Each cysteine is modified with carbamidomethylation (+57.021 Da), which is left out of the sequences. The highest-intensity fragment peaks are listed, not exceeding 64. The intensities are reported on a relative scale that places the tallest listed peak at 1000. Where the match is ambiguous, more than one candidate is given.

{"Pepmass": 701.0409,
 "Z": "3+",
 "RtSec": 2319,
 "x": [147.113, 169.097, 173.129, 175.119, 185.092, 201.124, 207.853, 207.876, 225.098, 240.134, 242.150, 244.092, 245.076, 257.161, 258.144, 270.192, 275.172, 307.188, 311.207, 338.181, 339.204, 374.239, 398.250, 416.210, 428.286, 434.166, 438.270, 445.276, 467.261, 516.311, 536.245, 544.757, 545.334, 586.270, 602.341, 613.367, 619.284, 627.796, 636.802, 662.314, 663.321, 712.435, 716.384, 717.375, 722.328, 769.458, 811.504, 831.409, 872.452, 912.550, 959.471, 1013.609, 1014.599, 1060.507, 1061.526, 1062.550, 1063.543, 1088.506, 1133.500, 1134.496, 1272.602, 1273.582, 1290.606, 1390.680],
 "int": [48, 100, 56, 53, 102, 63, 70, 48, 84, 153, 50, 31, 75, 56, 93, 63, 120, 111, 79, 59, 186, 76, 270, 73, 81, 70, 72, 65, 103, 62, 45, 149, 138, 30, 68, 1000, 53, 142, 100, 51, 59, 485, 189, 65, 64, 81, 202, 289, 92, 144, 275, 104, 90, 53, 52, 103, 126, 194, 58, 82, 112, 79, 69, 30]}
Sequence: RLQFGNDQETTVVPAAVQK, 0.99
Modifications: none
Molecular formula: C91H149N27O30
Theoretical neutral mass: 2100.0964 Da
Share of listed intensity explained: 72%
Cleavages seen: 16 of 18
Protein's organism: Amycolatopsis mediterranei
Residues the ladder does not order: R1-L2, F4-G5
Explained peaks:
y6: 613.367
y7: 712.435
b7: 831.409
b8: 959.471
b3: 398.250
y8: 811.504
b9: 1088.506
b6: 716.384
internal VPAA: 339.204
internal PAA: 240.134
b9^2: 544.757
y9: 912.550
y2: 275.172
b11-H2O: 1272.602
y6^2: 307.188
y10: 1013.609
internal PAAVQ: 467.261
internal PA: 169.097
b11-H2O^2: 636.802
y2-NH3: 258.144
b11-NH3: 1273.582
y3: 374.239
b7^2: 416.210
internal FGND: 434.166
b11: 1290.606
b5: 602.341
y4: 445.276
b2: 270.192
internal TV: 201.124
y5: 516.311
internal TV-CO: 173.129
y2-H2O: 257.161
internal LQ: 242.150
y1: 147.113
b9-NH3^2: 536.245
internal DQ: 244.092

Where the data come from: In terms of species, the sample is from Amycolatopsis mediterranei S699. The sample: material: cells. Digested with trypsin. Spectrometer: Q Exactive.